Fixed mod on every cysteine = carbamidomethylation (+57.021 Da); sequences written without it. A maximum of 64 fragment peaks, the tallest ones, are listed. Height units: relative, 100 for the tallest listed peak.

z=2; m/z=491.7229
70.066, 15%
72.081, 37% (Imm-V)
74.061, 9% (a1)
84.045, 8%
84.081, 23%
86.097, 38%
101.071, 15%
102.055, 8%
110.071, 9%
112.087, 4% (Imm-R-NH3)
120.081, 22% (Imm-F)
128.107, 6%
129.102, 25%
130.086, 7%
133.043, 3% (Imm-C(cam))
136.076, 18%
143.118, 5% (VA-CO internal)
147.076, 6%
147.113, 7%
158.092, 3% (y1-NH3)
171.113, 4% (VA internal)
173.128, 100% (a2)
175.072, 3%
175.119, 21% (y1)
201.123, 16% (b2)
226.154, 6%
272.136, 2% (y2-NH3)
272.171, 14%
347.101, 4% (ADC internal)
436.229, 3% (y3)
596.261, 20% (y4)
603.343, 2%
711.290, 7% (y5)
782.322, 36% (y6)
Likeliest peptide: TVADCFNR
Estimated probability: 99%
Alternatives: none in contention
Chemical formula: C40H63N13O14S
Calculated mass: 981.4338 Da
Share of listed intensity explained: 58%
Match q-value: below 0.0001

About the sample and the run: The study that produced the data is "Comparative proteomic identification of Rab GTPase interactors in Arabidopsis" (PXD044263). The origin of the sample is Arabidopsis thaliana. Sample details: strain: Col-0; material: roots; treatment: naphthyl acetic acid; dose: 5 µM; time: 3 days after treatment (17 days growth); medium: 0.3x Murashige and Skoog, 1% sucrose, liquid; extract: anti-GFP co-immunoprecipitation of crosslinked microsomes. Enzyme used for proteolysis: trypsin. Instrument: Q Exactive.